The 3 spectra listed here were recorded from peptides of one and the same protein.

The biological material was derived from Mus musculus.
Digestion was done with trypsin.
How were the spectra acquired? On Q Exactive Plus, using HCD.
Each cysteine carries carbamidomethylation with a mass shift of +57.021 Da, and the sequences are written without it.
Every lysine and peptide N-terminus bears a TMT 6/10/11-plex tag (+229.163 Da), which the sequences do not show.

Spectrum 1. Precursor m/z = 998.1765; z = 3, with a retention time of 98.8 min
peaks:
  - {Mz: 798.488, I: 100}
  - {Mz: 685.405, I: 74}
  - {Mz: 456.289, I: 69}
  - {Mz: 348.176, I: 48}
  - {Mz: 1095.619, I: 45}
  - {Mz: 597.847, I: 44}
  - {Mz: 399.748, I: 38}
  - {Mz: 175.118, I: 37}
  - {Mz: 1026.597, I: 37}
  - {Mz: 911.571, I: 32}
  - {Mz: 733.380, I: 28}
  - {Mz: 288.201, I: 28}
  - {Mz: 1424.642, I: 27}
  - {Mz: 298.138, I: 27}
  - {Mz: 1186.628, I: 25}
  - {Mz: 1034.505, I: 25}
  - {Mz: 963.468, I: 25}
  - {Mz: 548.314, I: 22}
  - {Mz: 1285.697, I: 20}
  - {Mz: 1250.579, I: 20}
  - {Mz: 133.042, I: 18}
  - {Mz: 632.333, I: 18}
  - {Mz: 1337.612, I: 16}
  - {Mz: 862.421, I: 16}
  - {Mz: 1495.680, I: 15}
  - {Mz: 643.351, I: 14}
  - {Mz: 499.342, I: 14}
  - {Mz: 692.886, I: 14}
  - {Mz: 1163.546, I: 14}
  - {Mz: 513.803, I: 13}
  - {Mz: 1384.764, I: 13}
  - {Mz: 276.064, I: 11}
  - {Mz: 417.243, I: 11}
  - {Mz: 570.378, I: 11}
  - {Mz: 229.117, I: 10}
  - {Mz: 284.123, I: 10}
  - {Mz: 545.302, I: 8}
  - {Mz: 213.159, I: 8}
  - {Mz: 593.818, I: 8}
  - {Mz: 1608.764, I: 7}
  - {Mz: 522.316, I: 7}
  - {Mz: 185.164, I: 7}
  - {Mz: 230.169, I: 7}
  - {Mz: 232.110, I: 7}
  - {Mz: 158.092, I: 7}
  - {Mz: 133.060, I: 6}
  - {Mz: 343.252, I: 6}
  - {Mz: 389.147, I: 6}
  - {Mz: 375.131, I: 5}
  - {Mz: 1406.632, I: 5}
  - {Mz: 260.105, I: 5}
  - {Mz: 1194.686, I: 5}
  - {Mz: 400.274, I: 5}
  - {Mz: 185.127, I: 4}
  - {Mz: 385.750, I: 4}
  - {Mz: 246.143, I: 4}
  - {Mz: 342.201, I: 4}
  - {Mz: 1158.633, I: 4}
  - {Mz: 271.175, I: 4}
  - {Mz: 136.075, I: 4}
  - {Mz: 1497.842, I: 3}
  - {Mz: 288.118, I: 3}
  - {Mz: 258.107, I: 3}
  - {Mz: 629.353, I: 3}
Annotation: 133.042 -> imm(C(cam)), 158.092 -> y(1)-NH3, 175.118 -> y(1), 185.127 -> internal-LA, 185.164 -> internal-VL-CO, 213.159 -> internal-VL, 229.117 -> internal-DI, 230.169 -> whole tag, 232.110 -> internal-CV-CO, 258.107 -> internal-QE, 260.105 -> internal-CV, 271.175 -> y(2)-NH3, 276.064 -> internal-DC, 288.118 -> internal-SEA, 288.201 -> y(2), 342.201 -> internal-DII, 343.252 -> b(1), 375.131 -> internal-DCV, 389.147 -> internal-IDC, 400.274 -> b(2), 417.243 -> y(3), 499.342 -> b(3), 545.302 -> y(4), 570.378 -> b(4), 632.333 -> y(5), 685.405 -> b(5), 733.380 -> y(6), 798.488 -> b(6), 862.421 -> y(7), 911.571 -> b(7), 963.468 -> y(8), 1026.597 -> b(8), 1034.505 -> y(9), 1158.633 -> a(9), 1163.546 -> y(10), 1186.628 -> b(9), 1250.579 -> y(11), 1285.697 -> b(10), 1337.612 -> y(12), 1384.764 -> b(11), 1406.632 -> y(13)-H2O, 1424.642 -> y(13), 1495.680 -> y(14), 1497.842 -> b(12), 1608.764 -> y(15)
Hits:
* LGVADIIDCVVLASSSEATETSQELR | firm

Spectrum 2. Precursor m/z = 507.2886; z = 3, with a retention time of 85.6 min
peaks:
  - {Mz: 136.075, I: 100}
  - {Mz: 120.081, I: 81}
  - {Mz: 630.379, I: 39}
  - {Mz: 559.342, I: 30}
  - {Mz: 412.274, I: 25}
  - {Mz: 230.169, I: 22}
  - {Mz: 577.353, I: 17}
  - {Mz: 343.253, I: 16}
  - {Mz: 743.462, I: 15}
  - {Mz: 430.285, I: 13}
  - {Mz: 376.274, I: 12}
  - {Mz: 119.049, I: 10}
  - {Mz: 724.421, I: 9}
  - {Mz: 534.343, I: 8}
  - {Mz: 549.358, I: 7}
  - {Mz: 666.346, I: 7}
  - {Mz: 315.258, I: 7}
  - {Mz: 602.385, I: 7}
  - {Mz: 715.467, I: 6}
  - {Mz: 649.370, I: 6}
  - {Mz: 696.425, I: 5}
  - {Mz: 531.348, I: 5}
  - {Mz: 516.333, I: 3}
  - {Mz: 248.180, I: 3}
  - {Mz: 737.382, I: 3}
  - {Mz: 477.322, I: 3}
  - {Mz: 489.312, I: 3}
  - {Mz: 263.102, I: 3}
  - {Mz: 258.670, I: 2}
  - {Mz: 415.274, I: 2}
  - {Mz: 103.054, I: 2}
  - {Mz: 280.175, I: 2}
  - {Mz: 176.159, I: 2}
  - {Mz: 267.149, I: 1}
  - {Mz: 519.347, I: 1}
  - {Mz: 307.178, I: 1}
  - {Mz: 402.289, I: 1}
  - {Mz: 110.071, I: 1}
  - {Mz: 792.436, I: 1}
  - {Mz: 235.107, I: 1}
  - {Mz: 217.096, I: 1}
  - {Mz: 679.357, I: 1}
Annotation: 120.081 -> imm(F), 217.096 -> internal-SF-H2O, 230.169 -> whole tag, 235.107 -> internal-SF, 258.670 -> y(3)-H2O^2, 263.102 -> internal-FD, 315.258 -> a(1), 343.253 -> b(1), 376.274 -> y(1), 402.289 -> a(2), 412.274 -> b(2)-H2O, 430.285 -> b(2), 477.322 -> y(2), 516.333 -> y(3)-H2O, 534.343 -> y(3), 549.358 -> a(3), 559.342 -> b(3)-H2O, 577.353 -> b(3), 649.370 -> y(4), 696.425 -> a(4), 724.421 -> b(4)
Hits:
* LSFFFDGTK | firm

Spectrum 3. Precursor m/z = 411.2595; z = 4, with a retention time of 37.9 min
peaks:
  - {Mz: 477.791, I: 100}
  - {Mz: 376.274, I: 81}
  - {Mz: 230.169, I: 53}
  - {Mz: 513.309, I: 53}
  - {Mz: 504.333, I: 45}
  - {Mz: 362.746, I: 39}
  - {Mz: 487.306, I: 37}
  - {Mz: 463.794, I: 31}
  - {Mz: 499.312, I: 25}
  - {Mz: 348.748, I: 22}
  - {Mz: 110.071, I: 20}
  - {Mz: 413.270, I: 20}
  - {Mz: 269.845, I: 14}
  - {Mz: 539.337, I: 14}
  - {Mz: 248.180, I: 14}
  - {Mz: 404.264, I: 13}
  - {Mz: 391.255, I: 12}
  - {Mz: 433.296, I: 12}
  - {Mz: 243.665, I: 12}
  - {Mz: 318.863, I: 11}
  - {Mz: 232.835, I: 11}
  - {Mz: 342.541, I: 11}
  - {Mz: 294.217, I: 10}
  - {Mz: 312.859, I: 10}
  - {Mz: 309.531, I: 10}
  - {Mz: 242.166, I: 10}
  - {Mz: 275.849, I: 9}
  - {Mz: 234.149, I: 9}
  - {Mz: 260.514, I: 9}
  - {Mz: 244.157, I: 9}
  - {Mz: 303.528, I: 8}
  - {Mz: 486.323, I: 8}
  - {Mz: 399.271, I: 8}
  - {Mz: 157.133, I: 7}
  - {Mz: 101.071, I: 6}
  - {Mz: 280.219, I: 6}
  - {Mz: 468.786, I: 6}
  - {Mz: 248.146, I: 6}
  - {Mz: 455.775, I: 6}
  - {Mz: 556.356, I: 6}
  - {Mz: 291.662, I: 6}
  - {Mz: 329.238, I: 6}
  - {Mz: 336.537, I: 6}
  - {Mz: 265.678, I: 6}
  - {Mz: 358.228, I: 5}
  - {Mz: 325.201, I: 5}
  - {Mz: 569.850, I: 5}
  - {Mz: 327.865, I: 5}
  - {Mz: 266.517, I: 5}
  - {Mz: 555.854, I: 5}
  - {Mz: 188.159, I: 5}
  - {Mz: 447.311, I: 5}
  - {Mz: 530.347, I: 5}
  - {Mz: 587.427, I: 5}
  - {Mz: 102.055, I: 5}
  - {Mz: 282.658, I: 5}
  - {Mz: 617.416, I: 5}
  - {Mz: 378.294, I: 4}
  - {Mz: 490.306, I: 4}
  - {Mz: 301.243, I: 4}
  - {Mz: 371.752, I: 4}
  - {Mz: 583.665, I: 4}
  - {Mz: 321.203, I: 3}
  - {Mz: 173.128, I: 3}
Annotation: 101.071 -> imm(Q), 102.055 -> imm(E), 110.071 -> imm(H), 230.169 -> whole tag, 242.166 -> b(2)^3, 244.157 -> y(2)-NH3^2, 275.849 -> b(3)^3, 294.217 -> b(1)^2, 318.863 -> b(4)^3, 342.541 -> b(5)^3, 362.746 -> b(2)^2, 376.274 -> y(1), 404.264 -> b(3)-H2O^2, 413.270 -> b(3)^2, 468.786 -> b(4)-H2O^2, 477.791 -> b(4)^2, 486.323 -> y(2)-H2O, 487.306 -> y(2)-NH3, 504.333 -> y(2), 513.309 -> b(5)^2, 569.850 -> b(6)^2, 587.427 -> b(1), 617.416 -> y(3)
Hits:
* KHTEALQK | firm

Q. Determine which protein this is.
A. NFATC2-interacting protein (Nfatc2ip, O09130).

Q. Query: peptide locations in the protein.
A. KHTEALQK (204-211), LGVADIIDCVVLASSSEATETSQELR (317-342), LSFFFDGTK (382-390).

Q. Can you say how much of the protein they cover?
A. Coverage = 43/412 residues = 10%.